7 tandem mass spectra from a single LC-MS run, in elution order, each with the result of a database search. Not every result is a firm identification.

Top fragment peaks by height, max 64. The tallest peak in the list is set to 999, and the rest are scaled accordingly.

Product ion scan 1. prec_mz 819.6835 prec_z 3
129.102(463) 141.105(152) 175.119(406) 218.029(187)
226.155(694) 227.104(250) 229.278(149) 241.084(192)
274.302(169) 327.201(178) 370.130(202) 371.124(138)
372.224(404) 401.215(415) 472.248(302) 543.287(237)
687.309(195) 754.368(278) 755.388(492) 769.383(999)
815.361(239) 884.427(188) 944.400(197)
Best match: REQGSEQEEQDEQDPEAAPER (confidence 0.90)
Theoretical neutral mass: 2456.0324 Da
Matched peaks: y1 175.12; internal-PE 227.10; y3 401.22; y4 472.25; y5 543.29; b6 687.31; y7 769.38; b7 815.36; y8 884.43; b8 944.40

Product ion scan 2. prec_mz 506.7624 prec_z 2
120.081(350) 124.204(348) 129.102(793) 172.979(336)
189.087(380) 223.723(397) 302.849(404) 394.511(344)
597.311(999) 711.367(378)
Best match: STLNPNGPGR (confidence 0.80); or other (confidence 0.20)
Matched peaks: b2 189.09; y6 597.31; y7 711.37

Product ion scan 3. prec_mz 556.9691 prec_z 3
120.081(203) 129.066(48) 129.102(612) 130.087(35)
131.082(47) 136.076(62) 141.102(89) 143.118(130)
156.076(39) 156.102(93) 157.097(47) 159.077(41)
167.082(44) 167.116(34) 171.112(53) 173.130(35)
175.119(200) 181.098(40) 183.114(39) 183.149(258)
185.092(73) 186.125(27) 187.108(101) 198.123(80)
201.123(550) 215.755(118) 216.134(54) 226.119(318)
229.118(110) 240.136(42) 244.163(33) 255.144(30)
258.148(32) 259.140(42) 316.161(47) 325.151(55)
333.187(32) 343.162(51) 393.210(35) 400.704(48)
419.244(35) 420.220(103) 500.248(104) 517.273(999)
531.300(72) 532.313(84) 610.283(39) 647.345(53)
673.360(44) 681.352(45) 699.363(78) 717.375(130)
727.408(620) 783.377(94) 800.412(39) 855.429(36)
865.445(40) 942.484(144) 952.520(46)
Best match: VKEGTTTPQPIPSGTR (confidence 0.90)
Theoretical neutral mass: 1667.8842 Da
Matched peaks: y1 175.12; b5^2 258.15; y5^2 259.14; y3-17 316.16; y3 333.19; internal-PSGT 343.16; y4 420.22; y5-17 500.25; y5 517.27; b7-18 699.36; b7 717.38; y7 727.41; b9 942.48; y9 952.52

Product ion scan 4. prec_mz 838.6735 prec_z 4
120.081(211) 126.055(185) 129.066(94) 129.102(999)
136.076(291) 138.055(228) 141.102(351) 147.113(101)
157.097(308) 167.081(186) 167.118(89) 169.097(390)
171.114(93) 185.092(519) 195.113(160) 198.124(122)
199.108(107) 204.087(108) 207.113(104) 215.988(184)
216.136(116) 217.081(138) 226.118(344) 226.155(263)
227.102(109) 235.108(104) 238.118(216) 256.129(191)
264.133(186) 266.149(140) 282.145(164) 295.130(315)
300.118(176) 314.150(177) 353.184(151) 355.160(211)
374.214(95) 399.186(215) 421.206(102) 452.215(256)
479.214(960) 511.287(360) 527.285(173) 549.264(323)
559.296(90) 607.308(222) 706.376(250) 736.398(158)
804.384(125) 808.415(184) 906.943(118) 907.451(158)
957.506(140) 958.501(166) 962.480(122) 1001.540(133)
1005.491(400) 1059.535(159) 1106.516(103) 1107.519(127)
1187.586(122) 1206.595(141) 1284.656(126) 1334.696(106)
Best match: APSPPPEQPPTSKPQPPAPKSETPSDVKPSFE (confidence 0.90)
Theoretical neutral mass: 3350.6671 Da
Matched peaks: imm. F 120.08; a2 141.10; b2 169.10; b3-18 238.12; b3 256.13; internal-PSP-18 264.13; internal-PPA 266.15; internal-PSP 282.15; y2 295.13; internal-PSD 300.12; b4 353.18; internal-PEQ 355.16; internal-PSDV 399.19; internal-PPPE 421.21; internal-PPEQ 452.22; y4 479.21; internal-PPTSK 511.29; internal-PSDVK 527.29; internal-PPPEQ 549.26; y5 607.31; y6 706.38; b8 804.38; y17^2 906.94; y17^2 M+1 907.45; b28^3 958.50; y18-17^2 962.48; y9 1005.49; y10 1106.52; y10 M+1 1107.52

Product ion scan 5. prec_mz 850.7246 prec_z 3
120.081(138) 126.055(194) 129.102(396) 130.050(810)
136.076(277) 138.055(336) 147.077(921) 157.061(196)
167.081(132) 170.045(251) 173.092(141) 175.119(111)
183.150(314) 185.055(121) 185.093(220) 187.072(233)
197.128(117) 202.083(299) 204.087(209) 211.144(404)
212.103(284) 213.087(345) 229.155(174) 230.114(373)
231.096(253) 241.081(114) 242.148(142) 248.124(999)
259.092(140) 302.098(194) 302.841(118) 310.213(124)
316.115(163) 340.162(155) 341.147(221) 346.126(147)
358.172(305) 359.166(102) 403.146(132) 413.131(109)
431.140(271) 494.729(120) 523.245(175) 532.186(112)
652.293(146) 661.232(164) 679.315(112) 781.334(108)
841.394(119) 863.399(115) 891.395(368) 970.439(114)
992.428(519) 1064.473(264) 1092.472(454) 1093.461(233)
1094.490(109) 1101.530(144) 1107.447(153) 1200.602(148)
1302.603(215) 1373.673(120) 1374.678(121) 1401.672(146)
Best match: SNPDTSNRGYPLVTEDGEEIQTQ (confidence 0.90)
Theoretical neutral mass: 2549.1518 Da
Matched peaks: y1-17 130.05; imm. Y 136.08; y1 147.08; b2-17 185.06; b2 202.08; y2-18 230.11; y2-17 231.10; y2 248.12; internal-EDG 302.10; internal-PLV 310.21; internal-GEE 316.12; internal-TED 346.13; y3-18 358.17; internal-TEDG 403.15; internal-EDGE 431.14; a10 1064.47; b10 1092.47; b12 1302.60; a13 1373.67; a13 M+1 1374.68; b13 1401.67

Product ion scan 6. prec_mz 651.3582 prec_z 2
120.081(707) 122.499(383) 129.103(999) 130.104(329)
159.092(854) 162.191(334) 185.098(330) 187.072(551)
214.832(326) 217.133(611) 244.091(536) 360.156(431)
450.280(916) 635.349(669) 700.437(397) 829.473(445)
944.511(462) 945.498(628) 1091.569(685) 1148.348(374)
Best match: IPFDEIVEIAR (confidence 0.90)
Theoretical neutral mass: 1300.7027 Da
Matched peaks: imm. F 120.08; internal-PFD 360.16; y6 700.44; y7 829.47; y8 944.51; y9 1091.57

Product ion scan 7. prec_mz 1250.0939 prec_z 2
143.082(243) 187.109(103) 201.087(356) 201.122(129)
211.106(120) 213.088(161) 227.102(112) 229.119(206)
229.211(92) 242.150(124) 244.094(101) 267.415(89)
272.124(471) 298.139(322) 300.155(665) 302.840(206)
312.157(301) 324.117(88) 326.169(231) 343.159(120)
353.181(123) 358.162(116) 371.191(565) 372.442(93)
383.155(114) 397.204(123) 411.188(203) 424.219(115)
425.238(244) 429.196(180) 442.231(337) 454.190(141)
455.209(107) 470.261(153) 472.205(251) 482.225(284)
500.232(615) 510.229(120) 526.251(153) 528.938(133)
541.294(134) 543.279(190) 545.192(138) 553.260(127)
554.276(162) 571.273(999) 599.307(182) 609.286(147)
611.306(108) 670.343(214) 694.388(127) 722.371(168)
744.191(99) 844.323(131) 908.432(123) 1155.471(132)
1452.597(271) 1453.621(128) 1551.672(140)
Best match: AAEVEAVPEAPDVLGENEDADVIF (confidence 0.65); or other (confidence 0.35)
Matched peaks: b2 143.08; b3 272.12; internal-PEA 298.14; internal-AEV 300.16; internal-PDV 312.16; internal-VPE 326.17; b4-18 353.18; internal-EVE 358.16; b4 371.19; internal-PDVL 425.24; internal-AEVE 429.20; b5-18 482.23; b5 500.23; a6 543.28; b6-18 553.26; b6 571.27; internal-PEAPDV 609.29; internal-PDVLGE 611.31; b7 670.34

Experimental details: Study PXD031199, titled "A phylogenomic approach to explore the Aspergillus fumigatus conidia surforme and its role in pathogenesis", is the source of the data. Recorded for this sample: material: conidial surface peptides (trypsin shaving); medium: potato dextrose agar. Cleavage enzyme: trypsin. Instrument of acquisition: Q Exactive HF.